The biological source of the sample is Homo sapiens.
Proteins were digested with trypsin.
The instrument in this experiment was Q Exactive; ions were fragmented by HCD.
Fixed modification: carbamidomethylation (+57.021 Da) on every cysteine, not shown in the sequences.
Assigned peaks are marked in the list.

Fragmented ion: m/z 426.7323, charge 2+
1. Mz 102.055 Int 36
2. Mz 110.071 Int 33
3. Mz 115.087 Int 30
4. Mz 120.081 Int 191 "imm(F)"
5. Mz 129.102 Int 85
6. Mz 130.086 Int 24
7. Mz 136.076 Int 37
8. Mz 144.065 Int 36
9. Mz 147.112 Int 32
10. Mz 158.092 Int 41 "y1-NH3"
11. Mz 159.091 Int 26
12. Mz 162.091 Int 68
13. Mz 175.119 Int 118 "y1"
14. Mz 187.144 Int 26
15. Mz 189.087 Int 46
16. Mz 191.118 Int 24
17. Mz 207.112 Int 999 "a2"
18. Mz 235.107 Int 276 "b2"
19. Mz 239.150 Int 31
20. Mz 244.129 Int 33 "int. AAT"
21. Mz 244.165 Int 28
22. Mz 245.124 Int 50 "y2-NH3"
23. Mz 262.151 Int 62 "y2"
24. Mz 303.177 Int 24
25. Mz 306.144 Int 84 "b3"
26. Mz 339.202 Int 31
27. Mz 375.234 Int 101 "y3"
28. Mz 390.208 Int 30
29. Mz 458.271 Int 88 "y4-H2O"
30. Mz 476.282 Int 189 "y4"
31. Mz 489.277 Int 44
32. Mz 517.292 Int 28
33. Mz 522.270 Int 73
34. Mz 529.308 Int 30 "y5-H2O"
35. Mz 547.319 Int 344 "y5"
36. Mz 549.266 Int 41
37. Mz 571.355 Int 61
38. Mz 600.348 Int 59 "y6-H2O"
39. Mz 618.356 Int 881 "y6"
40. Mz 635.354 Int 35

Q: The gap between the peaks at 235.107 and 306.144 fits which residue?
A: The match is alanine (A): gap 71.037, residue mass 71.037.

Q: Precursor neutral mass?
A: Taking the proton mass 1.00728 off the m/z and then multiplying by 2 gives 851.450 Da.

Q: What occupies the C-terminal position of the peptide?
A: Residue: arginine (R).

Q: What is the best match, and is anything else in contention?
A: SFAATISR
How sure: 99%